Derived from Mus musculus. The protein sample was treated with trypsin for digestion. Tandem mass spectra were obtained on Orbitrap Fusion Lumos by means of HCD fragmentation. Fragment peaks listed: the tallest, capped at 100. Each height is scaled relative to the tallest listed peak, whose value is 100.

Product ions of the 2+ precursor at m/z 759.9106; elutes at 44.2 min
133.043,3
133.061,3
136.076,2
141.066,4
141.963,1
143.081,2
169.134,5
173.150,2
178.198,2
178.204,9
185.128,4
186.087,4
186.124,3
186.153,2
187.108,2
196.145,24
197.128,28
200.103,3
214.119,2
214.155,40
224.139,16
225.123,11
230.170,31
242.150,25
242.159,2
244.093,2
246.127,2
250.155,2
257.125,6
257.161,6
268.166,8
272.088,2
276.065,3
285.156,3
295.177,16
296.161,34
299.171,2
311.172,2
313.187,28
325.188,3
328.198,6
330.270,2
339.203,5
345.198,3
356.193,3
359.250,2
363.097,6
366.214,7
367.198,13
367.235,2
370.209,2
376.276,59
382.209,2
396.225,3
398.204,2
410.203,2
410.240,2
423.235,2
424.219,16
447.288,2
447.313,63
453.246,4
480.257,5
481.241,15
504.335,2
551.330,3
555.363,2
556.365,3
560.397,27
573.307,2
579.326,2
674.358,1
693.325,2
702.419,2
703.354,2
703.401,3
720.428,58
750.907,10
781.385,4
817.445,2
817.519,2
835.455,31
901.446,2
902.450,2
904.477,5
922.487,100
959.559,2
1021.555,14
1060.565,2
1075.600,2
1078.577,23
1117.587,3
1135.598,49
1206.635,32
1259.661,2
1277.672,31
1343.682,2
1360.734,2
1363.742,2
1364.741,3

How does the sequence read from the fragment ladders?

The precursor has m/z 759.9106 and charge 2+, which gives a neutral mass of 1517.807 Da.

For the y series, read from the C-terminus and start from water plus a proton (19.018):
y1 376.276: +357.258 = K(+229.16)
y2 447.313: +71.037 = A
y3 560.397: +113.084 = L/I
y4 720.428: +160.031 = C(+57.02)
y5 835.455: +115.027 = D
y6 922.487: +87.032 = S
y7 1021.555: +99.068 = V
y8 1078.577: +57.022 = G
y9 1135.598: +57.021 = G
y10 1206.635: +71.037 = A
y11 1277.672: +71.037 = A
How far from the last y ion to MH+? 241.14 = a gap that could be L/I + Q

In the b series, reading runs from the N-terminus and begins at a proton (1.007):
b2 242.150: +241.143 = a gap that could be L/I + Q
b3 313.187: +71.037 = A

Reading, N- to C-terminus: <gap 241.143>AAGGVSDC(cam)LAK(tmt) (unresolved stretches are given as masses). L = Leu or Ile.

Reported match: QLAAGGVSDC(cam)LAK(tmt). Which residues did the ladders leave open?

241.143 Da is QL, whose residues add up to 241.143.
Total: 1517.807 Da calculated, 1517.807 Da from the precursor.

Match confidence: 99%
Fragment annotation: immonium C(cam) = 133.043, internal AA = 143.081, internal LA = 185.128, internal AGG = 186.087, internal VS = 187.108, internal AAG = 200.103, internal GGV = 214.119, a(2) = 214.155, b(2)-H2O = 224.139, b(2)-NH3 = 225.123, whole tag = 230.170, b(2) = 242.150, internal AAGG = 257.125, internal DC(cam) = 276.065, internal AGGV = 285.156, b(3)-H2O = 295.177, b(3)-NH3 = 296.161, b(3) = 313.187, y(1)-NH3 = 359.250, internal SDC(cam) = 363.097, b(4)-H2O = 366.214, b(4)-NH3 = 367.198, y(1) = 376.276, b(5)-H2O = 423.235, b(5)-NH3 = 424.219, y(2) = 447.313, b(6)-H2O = 480.257, b(6)-NH3 = 481.241, y(3) = 560.397, b(7)-H2O = 579.326, y(4)-H2O = 702.419, y(4)-NH3 = 703.401, y(4) = 720.428, p-H2O²⁺ = 750.907, b(9)-H2O = 781.385, y(5)-H2O = 817.445, y(5) = 835.455, y(6)-H2O = 904.477, y(6) = 922.487, y(7) = 1021.555, y(8)-H2O = 1060.565, y(8) = 1078.577, y(9)-H2O = 1117.587, y(9) = 1135.598, y(10) = 1206.635, y(11)-H2O = 1259.661, y(11) = 1277.672